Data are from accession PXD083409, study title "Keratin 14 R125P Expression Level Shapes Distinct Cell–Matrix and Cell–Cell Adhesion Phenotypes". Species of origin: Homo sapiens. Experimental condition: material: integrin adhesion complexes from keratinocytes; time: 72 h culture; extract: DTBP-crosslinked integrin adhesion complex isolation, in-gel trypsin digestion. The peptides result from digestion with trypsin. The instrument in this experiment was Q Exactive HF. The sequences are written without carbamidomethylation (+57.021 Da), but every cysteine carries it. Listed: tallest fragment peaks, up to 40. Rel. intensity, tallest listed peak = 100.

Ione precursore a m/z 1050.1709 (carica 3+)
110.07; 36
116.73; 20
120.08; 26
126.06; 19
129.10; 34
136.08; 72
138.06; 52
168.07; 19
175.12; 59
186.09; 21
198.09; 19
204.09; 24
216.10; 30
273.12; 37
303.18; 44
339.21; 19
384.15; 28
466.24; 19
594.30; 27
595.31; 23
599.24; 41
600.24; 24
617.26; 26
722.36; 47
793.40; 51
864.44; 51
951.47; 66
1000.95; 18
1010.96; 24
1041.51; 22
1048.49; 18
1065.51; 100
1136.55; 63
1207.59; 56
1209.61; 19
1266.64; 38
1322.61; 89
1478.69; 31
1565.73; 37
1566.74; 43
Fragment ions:
175.12  y1 +R
303.18  y2 +Q
466.24  y3 +Y
594.30  y4 +Q
722.36  y5 +Q
793.40  y6 +A
864.44  y7 +A
951.47  y8 +S
1065.51  y9 +N
1136.55  y10 +A
1207.59  y11 +A
1322.61  y12 +D
1478.69  y14 +GV
1565.73  y15 +S
216.10  b2 +QS
273.12  b3 +G
617.26  b6 +QTD
1048.49  y9-NH3
198.09  b2-H2O
384.15  b4-NH3
599.24  b6-H2O
600.24  b6-NH3
186.09  internal GQ
339.21  internal PLQ
136.08  imm(Y)
1566.74  y15 13C
Suggested sequence: QSGQTDPLQKEELQSGVDAANSAAQQYQR via the M+1 peak
Reliability: 35%
Alternatives: QSGQTDPLQ(+0.98)KEELQSGVDAANSAAQQYQR, probability 30%; QSGQTDPLQKEELQ(+0.98)SGVDAANSAAQQYQR, probability 20%; another sequence or form, probability 15%
Species: Homo sapiens
Neutral mass: 3147.491 Da (M+1 peak)